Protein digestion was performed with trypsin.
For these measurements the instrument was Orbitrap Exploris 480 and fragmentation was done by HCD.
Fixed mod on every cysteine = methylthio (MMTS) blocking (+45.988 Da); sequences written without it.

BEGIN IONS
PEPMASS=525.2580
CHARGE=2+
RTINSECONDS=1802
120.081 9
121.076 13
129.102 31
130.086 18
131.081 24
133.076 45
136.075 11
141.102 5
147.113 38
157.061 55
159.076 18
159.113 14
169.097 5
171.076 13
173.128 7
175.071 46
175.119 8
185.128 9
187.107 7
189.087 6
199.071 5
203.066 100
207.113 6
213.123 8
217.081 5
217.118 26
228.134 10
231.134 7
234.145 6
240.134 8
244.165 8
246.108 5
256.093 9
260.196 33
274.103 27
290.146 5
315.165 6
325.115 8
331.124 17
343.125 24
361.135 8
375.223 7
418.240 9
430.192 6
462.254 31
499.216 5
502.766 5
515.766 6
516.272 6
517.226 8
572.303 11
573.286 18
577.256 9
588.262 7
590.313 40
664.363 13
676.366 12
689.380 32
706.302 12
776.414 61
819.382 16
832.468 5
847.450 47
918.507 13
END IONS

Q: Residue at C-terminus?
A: K, lysine.

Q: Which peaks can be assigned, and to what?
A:
147.113  y1+
260.196  y2+
375.223  y3+
462.254  y4+
590.313  y5+
689.380  y6+
776.414  y7+
847.450  y8+
203.066  b2+
274.103  b3+
361.135  b4+
588.262  b6+
129.102  y1-H2O+
130.086  y1-NH3+
572.303  y5-H2O+
573.286  y5-NH3+
256.093  b3-H2O+
343.125  b4-H2O+
175.071  a2+
246.108  a3+
131.081  internal AS-CO
159.076  internal AS
159.113  internal SV-CO
169.097  internal SV-H2O
187.107  internal SV
228.134  internal VQ
315.165  internal SVQ
331.124  internal QSD
430.192  internal VQSD

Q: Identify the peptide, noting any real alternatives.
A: SDASVQSDIK (very high)

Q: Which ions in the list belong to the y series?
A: y1, y2, y3, y4, y5, y6, y7 and y8.

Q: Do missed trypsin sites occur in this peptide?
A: None were missed.

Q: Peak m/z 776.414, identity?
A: m/z 776.414 corresponds to y7+, i.e. the last 7 residues (SVQSDIK), charge 1+.

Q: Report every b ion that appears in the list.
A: b2, b3, b4 and b6.